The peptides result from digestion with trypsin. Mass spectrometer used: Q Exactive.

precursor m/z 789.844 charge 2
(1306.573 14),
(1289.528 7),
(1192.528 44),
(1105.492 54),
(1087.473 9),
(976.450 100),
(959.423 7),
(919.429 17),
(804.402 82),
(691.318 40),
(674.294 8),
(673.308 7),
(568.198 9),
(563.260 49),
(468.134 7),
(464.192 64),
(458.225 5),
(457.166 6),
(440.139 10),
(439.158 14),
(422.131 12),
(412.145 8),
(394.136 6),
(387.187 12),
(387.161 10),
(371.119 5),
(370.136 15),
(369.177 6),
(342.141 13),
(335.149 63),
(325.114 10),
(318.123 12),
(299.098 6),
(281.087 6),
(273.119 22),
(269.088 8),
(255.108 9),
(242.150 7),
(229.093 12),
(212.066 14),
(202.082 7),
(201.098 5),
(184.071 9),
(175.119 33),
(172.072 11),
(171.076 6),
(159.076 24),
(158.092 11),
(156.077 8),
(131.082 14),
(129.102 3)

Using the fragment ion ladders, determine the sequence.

The uncharged mass of the precursor at m/z 789.844 (2+) is 1577.673 Da.

y series read C-terminus first; origin at water plus a proton (19.018):
y1 175.119: +156.101 = R
y2 335.149: +160.030 = C(+57.02)
y3 464.192: +129.043 = E
y4 563.260: +99.068 = V
y5 691.318: +128.058 = Q
y6 804.402: +113.084 = L/I
y7 919.429: +115.027 = D
y8 976.450: +57.021 = G
y9 1105.492: +129.042 = E
y10 1192.528: +87.036 = S
y11 1306.573: +114.045 = N
What remains between the final y ion and the whole peptide (MH+)? 272.11 = an unread stretch

Start at 1.007 (a proton) and follow the b series from the N-terminus:
b2 159.076: +158.069 = possibly A + S, or G + T (order not shown)
b3 273.119: +114.043 = N
b4 387.161: +114.042 = N

These singly charged ions give only part of the sequence: [gap 158.069]NNSEGDLQVEC[Carbamidomethyl]R. I and L are not distinguished.

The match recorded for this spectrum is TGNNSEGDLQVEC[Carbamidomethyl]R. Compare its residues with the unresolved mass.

158.069: TG, 158.069 by calculation
The peptide's calculated mass is 1577.674 Da.

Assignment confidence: 99%
Interpreted peaks:
976.450 y8
804.402 y6
464.192 y3
335.149 y2
1105.492 y9
563.260 y4
1192.528 y10
691.318 y5
175.119 y1
159.076 b2
273.119 b3
919.429 y7
370.136 b4-NH3
1306.573 y11
131.082 a2
318.123 y2-NH3
229.093 internal NN
172.072 internal GN
158.092 y1-NH3
387.161 b4
1087.473 y9-H2O
255.108 b3-H2O
184.071 internal NS-H2O
674.294 y5-NH3
242.150 internal LQ
202.082 internal NS
959.423 y8-NH3
673.308 y5-H2O
457.166 b5-NH3
201.098 internal NN-CO